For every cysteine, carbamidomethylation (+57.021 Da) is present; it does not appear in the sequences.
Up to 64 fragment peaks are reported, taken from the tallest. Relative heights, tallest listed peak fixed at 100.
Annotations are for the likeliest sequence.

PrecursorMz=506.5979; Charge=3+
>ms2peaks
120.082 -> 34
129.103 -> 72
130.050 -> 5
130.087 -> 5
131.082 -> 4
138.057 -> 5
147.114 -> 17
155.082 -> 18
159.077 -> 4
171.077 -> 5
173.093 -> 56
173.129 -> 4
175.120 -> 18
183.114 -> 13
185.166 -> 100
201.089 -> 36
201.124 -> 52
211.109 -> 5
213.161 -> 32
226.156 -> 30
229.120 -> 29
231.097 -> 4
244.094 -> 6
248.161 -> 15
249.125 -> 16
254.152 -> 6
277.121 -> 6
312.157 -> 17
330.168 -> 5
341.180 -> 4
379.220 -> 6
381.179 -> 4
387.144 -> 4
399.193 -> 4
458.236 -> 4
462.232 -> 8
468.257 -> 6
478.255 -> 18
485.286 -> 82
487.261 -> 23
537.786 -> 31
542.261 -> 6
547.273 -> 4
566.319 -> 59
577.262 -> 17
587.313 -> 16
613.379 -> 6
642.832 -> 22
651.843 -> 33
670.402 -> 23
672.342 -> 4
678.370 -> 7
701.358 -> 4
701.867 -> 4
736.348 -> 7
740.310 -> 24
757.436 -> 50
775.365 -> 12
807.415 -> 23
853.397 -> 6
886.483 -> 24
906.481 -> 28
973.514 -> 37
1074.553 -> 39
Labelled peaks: 147.114 -> y1 +K, 248.161 -> y2 +T, 478.255 -> y4 +TE, 678.370 -> y6 +TV, 807.415 -> y7 +E, 906.481 -> y8 +V, 566.319 -> y10²⁺ +PK, 201.089 -> b2 +AE, 129.103 -> y1-H2O, 130.087 -> y1-NH3, 462.232 -> b9-H2O²⁺, 173.093 -> a2, 312.157 -> int(VET-H2O), 330.168 -> int(VET)
Peptide candidates:
  AEADPKVETVTETK (prob. 0.99)
PTMs: none | Mass error: +6.5 ppm | Explained intensity: 29% | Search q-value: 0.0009 | Precursor neutral mass: 1516.772 Da

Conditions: Taxon: Arabidopsis thaliana. Recorded for this sample: strain: Col-0; genotype: wild type; material: seedlings (cotyledons); treatment: lincomycin; time: 6 days after sowing; extract: soluble protein fraction. The protease used was trypsin. Data acquired on Q Exactive.